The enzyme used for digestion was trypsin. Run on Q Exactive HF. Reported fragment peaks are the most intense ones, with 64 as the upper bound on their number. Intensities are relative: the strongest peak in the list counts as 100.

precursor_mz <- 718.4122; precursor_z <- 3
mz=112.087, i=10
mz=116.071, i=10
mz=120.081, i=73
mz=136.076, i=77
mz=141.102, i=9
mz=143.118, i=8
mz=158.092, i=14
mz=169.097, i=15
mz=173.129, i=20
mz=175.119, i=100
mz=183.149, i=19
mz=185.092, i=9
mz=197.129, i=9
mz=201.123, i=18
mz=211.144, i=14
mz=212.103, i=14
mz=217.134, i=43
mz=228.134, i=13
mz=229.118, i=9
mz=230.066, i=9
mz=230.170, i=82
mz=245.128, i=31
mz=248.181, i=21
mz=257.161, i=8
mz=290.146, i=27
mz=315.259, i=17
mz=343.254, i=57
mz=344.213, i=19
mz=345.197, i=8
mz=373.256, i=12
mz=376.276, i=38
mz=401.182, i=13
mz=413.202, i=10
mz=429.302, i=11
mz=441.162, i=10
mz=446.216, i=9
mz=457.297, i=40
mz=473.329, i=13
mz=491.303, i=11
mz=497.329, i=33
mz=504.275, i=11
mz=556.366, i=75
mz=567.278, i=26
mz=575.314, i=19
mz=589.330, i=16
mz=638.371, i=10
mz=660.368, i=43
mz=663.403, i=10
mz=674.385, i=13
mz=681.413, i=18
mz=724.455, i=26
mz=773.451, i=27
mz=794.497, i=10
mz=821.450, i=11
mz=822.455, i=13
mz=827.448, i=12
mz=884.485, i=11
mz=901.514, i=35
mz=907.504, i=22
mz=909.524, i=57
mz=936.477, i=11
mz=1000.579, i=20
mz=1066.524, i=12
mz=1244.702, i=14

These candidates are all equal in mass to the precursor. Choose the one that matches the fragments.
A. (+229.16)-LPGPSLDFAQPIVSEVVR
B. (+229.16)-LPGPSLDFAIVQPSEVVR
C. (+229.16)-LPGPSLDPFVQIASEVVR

C

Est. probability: 99%
Interpreted peaks:
- 112.087: imm(R-NH3)
- 120.081: imm(F)
- 158.092: y1-NH3
- 175.119: y1
- 230.170: tag ion
- 257.161: y2-NH3
- 315.259: a1
- 343.254: b1
- 373.256: y3
- 413.202: int PSLD
- 497.329: b3
- 567.278: int PGPSLD
- 589.330: y5
- 660.368: y6
- 663.403: b5-H2O
- 681.413: b5
- 773.451: y7
- 794.497: b6
- 884.485: y8-NH3
- 901.514: y8
- 909.524: b7
- 1000.579: y9
- 1244.702: y11